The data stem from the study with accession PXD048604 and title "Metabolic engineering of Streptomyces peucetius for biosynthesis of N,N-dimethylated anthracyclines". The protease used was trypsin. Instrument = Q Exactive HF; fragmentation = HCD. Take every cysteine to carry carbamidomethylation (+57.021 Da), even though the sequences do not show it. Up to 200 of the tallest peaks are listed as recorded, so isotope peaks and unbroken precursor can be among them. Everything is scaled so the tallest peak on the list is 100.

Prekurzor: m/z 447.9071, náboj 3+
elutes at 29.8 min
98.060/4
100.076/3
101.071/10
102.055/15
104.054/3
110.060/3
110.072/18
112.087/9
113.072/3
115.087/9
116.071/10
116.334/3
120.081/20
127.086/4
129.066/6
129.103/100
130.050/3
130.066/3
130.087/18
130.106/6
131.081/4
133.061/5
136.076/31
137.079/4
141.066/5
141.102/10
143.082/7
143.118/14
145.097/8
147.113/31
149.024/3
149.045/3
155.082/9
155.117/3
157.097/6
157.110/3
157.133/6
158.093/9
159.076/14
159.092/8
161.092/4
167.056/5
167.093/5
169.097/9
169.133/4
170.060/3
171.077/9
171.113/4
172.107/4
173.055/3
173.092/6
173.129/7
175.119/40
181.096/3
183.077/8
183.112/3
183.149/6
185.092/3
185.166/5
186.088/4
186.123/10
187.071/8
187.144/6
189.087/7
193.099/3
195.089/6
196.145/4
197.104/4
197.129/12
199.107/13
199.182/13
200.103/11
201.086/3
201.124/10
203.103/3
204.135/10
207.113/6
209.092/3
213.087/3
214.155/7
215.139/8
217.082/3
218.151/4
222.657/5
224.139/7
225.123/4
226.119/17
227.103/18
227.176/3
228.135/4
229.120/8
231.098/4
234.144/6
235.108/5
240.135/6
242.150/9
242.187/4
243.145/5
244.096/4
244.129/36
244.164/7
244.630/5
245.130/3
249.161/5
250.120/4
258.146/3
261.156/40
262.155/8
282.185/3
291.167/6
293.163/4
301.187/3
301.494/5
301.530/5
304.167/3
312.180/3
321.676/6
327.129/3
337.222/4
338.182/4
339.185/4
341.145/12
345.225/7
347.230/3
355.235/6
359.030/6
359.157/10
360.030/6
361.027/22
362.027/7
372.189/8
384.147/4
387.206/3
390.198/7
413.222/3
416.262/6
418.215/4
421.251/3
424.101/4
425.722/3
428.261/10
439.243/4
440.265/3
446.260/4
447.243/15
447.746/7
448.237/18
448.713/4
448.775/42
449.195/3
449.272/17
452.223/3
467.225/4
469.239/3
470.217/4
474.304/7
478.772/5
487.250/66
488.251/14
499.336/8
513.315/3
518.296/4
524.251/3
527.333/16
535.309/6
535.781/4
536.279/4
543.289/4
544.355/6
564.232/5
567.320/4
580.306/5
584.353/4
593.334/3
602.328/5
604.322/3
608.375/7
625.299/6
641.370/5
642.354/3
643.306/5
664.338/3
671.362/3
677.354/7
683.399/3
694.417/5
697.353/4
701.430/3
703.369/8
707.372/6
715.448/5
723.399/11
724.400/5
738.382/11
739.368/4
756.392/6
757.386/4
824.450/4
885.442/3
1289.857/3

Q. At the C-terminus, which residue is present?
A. Lysine (K)

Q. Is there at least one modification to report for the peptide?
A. None.

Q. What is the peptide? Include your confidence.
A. QLITEGGGVPENK (confident)

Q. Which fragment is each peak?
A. 101.071 a1, 102.055 immonium E, 129.103 y1-H2O, 130.087 y1-NH3, 131.081 y2²⁺, 147.113 y1, 214.155 a2, 224.139 b2-H2O, 225.123 b2-NH3, 242.150 b2, 243.145 y2-H2O, 244.129 y4²⁺, 244.630 y4²⁺ 13C, 245.130 y4²⁺ 13C2, 261.156 y2, 337.222 b3-H2O, 341.145 internal PEN, 355.235 b3, 372.189 y3-H2O, 390.198 y3, 469.239 y4-H2O, 487.250 y4, 488.251 y4 13C, 567.320 b5-H2O, 738.382 b8-H2O, 739.368 b8-NH3, 756.392 b8, 757.386 y8

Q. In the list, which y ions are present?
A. y1, y2, y3, y4 and y8.

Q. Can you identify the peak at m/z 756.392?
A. Ion b8 is the peak at m/z 756.392: the first 8 residues (QLITEGGG), charge 1+.